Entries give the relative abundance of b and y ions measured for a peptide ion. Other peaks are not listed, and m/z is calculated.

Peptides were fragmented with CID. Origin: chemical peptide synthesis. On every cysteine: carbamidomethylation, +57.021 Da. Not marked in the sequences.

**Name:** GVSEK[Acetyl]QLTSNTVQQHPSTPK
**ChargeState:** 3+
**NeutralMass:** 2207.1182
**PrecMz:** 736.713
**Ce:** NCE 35
244.13/0.033 [b3]
373.17/0.017 [b4]
461.74/0.033 [y8++]
511.27/0.050 [y9++]
529.30/0.100 [y5]
543.28/0.083 [b5]
561.80/0.050 [y10++]
618.82/0.067 [y11++]
643.83/0.033 [b12++]
662.34/0.300 [y12++]
666.36/0.117 [y6]
671.34/0.083 [b6]
712.86/0.467 [y13++]
769.40/0.500 [y14++]
784.42/0.117 [b7]
794.42/0.017 [y7]
833.43/0.683 [y15++]
840.42/0.033 [b15++]
885.47/0.067 [b8]
918.48/0.567 [y16++]
922.47/0.067 [y8]
972.50/0.033 [b9]
982.99/0.267 [b18++]
1026.52/1.000 [y18++]
$$$$

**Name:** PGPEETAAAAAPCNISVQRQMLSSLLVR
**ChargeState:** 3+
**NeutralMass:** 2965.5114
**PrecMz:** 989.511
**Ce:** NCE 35
381.18/0.080 [b4]
510.22/0.110 [b5]
601.86/0.020 [y10++]
611.27/0.040 [b6]
665.88/0.030 [y11++]
674.42/0.020 [y6]
682.30/0.060 [b7]
715.42/0.020 [y12++]
753.34/0.090 [b8]
758.94/0.060 [y13++]
787.50/0.020 [y7]
815.48/0.040 [y14++]
824.38/0.130 [b9]
872.50/0.030 [y15++]
895.42/0.160 [b10]
918.54/0.020 [y8]
952.51/0.040 [y16++]
960.97/0.050 [b19++]
966.45/0.160 [b11]
1001.04/0.730 [y17++]
1036.56/0.760 [y18++]
1046.60/0.030 [y9]
1063.51/0.020 [b12]
1072.08/1.000 [y19++]
1090.51/0.030 [b21++]
1107.60/0.890 [y20++]
1143.11/0.950 [y21++]
1147.06/0.030 [b22++]
1178.63/0.570 [y22++]
1223.54/0.010 [b13]
1229.16/0.630 [y23++]
1234.09/0.020 [b24++]
1293.68/0.330 [y24++]
1347.17/0.020 [b26++]
1358.20/0.050 [y25++]
1396.71/0.020 [b27++]
1406.73/0.020 [y26++]
1435.24/0.060 [y27++]
$$$$

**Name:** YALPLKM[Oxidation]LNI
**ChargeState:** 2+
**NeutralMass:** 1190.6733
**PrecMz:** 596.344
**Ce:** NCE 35
235.11/0.360 [b2]
246.14/0.060 [y2]
348.19/0.340 [b3]
359.23/0.010 [y3]
422.75/0.340 [y7++]
445.24/0.020 [b4]
473.78/0.040 [b8++]
479.29/0.420 [y8++]
506.26/0.020 [y4]
530.80/0.830 [b9++]
558.33/0.050 [b5]
634.36/0.050 [y5]
686.42/0.020 [b6]
747.44/0.020 [y6]
833.46/0.040 [b7]
844.50/1.000 [y7]
946.54/0.170 [b8]
957.58/0.060 [y8]
1060.59/0.050 [b9]
$$$$

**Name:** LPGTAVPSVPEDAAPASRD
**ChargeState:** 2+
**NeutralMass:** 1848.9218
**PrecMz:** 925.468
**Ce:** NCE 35
440.25/0.020 [b5]
539.32/0.140 [b6]
545.27/0.080 [y5]
616.30/0.030 [y6]
656.31/0.020 [y13++]
687.34/0.110 [y7]
705.85/0.020 [y14++]
723.40/0.020 [b8]
741.37/0.020 [y15++]
802.37/0.030 [y8]
822.47/0.150 [b9]
858.95/0.020 [b18++]
868.93/0.050 [y18++]
1028.46/0.350 [y10]
1127.53/0.020 [y11]
1163.59/0.050 [b12]
1214.56/0.030 [y12]
1234.63/0.020 [b13]
1305.67/0.030 [b14]
1311.62/1.000 [y13]
1410.69/0.060 [y14]
1481.72/0.030 [y15]
$$$$

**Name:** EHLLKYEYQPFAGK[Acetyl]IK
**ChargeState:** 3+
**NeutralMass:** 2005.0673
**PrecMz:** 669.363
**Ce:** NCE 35
267.11/0.050 [b2]
380.19/0.050 [b3]
392.72/0.030 [b6++]
401.74/0.440 [y7++]
430.30/0.020 [y3]
457.24/0.070 [b7++]
465.77/0.030 [y8++]
487.32/0.100 [y4]
493.28/0.040 [b4]
538.77/0.100 [b8++]
547.31/0.050 [y9++]
558.36/0.110 [y5]
602.80/0.470 [b9++]
611.83/0.020 [y10++]
621.37/0.030 [b5]
651.33/0.420 [b10++]
693.36/0.030 [y11++]
705.43/0.070 [y6]
724.86/0.020 [b11++]
757.41/0.070 [y12++]
760.38/0.060 [b12++]
784.44/0.030 [b6]
788.89/0.020 [b13++]
802.48/1.000 [y7]
813.95/0.160 [y13++]
870.49/0.240 [y14++]
873.95/0.020 [b14++]
913.48/0.040 [b7]
930.54/0.090 [y8]
939.02/0.040 [y15++]
1076.54/0.030 [b8]
1093.60/0.020 [y9]
1204.60/0.070 [b9]
$$$$

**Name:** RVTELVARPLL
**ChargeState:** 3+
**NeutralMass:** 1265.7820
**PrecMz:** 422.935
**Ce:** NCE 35
132.10/0.020 [y1]
285.19/0.080 [y5++]
300.18/0.120 [b5++]
334.73/0.390 [y6++]
342.24/0.100 [y3]
349.71/0.680 [b6++]
357.22/0.010 [b3]
385.23/0.230 [b7++]
391.27/0.060 [y7++]
455.79/0.010 [y8++]
463.28/0.200 [b8++]
486.27/0.200 [b4]
498.34/0.130 [y4]
555.85/0.030 [y10++]
568.35/0.540 [b10++]
569.38/1.000 [y5]
599.35/0.730 [b5]
668.45/0.150 [y6]
698.42/0.070 [b6]
$$$$

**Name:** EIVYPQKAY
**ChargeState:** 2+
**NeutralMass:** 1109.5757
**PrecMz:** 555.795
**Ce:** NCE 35
182.08/0.110 [y1]
243.13/0.090 [b2]
253.12/0.050 [y2]
303.67/0.020 [y5++]
342.20/0.110 [b3]
381.21/0.040 [y3]
385.20/0.060 [y6++]
434.73/0.030 [y7++]
465.26/0.140 [b8++]
505.27/0.110 [b4]
509.27/0.020 [y4]
606.32/1.000 [y5]
730.38/0.010 [b6]
769.39/0.320 [y6]
858.47/0.050 [b7]
868.46/0.160 [y7]
929.51/0.210 [b8]
$$$$

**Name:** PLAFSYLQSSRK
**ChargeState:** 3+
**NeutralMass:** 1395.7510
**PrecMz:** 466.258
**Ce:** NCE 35
211.14/0.090 [b2]
282.18/0.020 [b3]
303.21/0.010 [y2]
359.71/0.020 [y6++]
390.25/0.020 [y3]
477.28/0.070 [y4]
484.76/0.030 [y8++]
558.30/0.120 [y9++]
593.81/1.000 [y10++]
605.34/0.070 [y5]
650.36/0.160 [y11++]
679.34/0.060 [b6]
792.43/0.010 [b7]
$$$$

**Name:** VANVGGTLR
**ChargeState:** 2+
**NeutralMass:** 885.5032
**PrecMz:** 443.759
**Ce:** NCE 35
171.11/0.110 [b2]
175.12/0.060 [y1]
285.16/0.170 [b3]
288.20/0.020 [y2]
358.71/0.110 [y7++]
384.22/0.410 [b4]
389.25/0.030 [y3]
394.22/0.020 [y8++]
498.27/0.020 [b6]
503.29/1.000 [y5]
602.36/0.150 [y6]
712.40/0.010 [b8]
716.40/0.310 [y7]
787.44/0.040 [y8]
$$$$

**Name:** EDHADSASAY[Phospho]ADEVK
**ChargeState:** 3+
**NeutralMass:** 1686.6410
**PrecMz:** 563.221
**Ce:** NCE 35
227.09/0.020 [b4++]
245.08/0.010 [b2]
246.18/0.090 [y2]
363.64/0.080 [b7++]
375.22/0.060 [y3]
402.66/0.040 [y6++]
407.15/0.080 [b8++]
438.18/0.420 [y7++]
442.67/0.120 [b9++]
453.17/0.020 [b4]
481.70/1.000 [y8++]
490.25/0.110 [y4]
517.22/0.040 [y9++]
568.20/0.020 [b5]
599.71/0.070 [b11++]
653.76/0.010 [y12++]
655.23/0.030 [b6]
657.22/0.040 [b12++]
721.74/0.160 [b13++]
726.27/0.300 [b7]
771.28/0.060 [b14++]
779.81/0.030 [y14++]
804.32/0.400 [y6]
813.30/0.100 [b8]
875.35/0.110 [y7]
884.34/0.020 [b9]
962.39/0.100 [y8]
$$$$

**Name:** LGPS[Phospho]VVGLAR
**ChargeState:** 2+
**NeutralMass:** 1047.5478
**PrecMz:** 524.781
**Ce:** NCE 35
171.11/0.020 [b2]
175.12/0.050 [y1]
246.16/0.210 [y2]
268.17/0.030 [b3]
359.24/0.070 [y3]
391.20/0.720 [y7++]
416.26/0.540 [y4]
435.16/0.020 [b4]
439.73/1.000 [y8++]
468.24/0.250 [y9++]
515.33/0.950 [y5]
534.23/0.010 [b5]
614.40/0.150 [y6]
633.30/0.070 [b6]
690.32/0.020 [b7]
781.40/0.040 [y7]
803.41/0.040 [b8]
874.44/0.020 [b9]
878.45/0.010 [y8]
935.47/0.020 [y9]
$$$$

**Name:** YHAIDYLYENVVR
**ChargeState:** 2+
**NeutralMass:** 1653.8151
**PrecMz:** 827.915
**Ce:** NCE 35
274.19/0.020 [y2]
301.13/0.580 [b2]
372.17/0.430 [b3]
373.26/0.070 [y3]
485.25/0.190 [b4]
487.30/0.150 [y4]
600.28/0.480 [b5]
616.34/0.230 [y5]
740.86/0.020 [b12++]
746.38/0.350 [y12++]
763.34/0.270 [b6]
779.40/0.600 [y6]
876.43/0.350 [b7]
892.49/0.330 [y7]
1039.49/0.170 [b8]
1055.55/0.540 [y8]
1168.53/0.120 [b9]
1170.58/0.740 [y9]
1282.57/0.020 [b10]
1283.66/0.460 [y10]
1354.70/1.000 [y11]
1381.64/0.050 [b11]
1480.71/0.090 [b12]
$$$$

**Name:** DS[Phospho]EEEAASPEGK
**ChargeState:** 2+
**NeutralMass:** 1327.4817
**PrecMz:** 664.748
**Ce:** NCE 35
204.13/0.040 [y2]
333.18/0.010 [y3]
394.69/0.010 [y8++]
412.08/0.050 [b3]
430.23/0.730 [y4]
517.26/1.000 [y5]
523.74/0.020 [y10++]
541.12/0.070 [b4]
588.30/0.330 [y6]
607.23/0.420 [y11++]
659.34/0.080 [y7]
741.20/0.050 [b6]
788.38/0.150 [y8]
812.23/0.240 [b7]
899.27/0.190 [b8]
917.42/0.070 [y9]
1046.46/0.020 [y10]
1125.36/0.020 [b10]
1182.38/0.010 [b11]
$$$$

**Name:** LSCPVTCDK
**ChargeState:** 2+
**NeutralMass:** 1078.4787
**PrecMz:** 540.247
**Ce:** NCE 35
201.12/0.040 [b2]
262.14/0.020 [y2]
361.15/0.110 [b3]
422.17/0.030 [y3]
440.19/1.000 [y7++]
483.70/0.080 [y8++]
523.22/0.150 [y4]
557.28/0.040 [b5]
622.29/0.030 [y5]
719.34/0.980 [y6]
879.37/0.220 [y7]
933.38/0.020 [b8]
966.40/0.050 [y8]
$$$$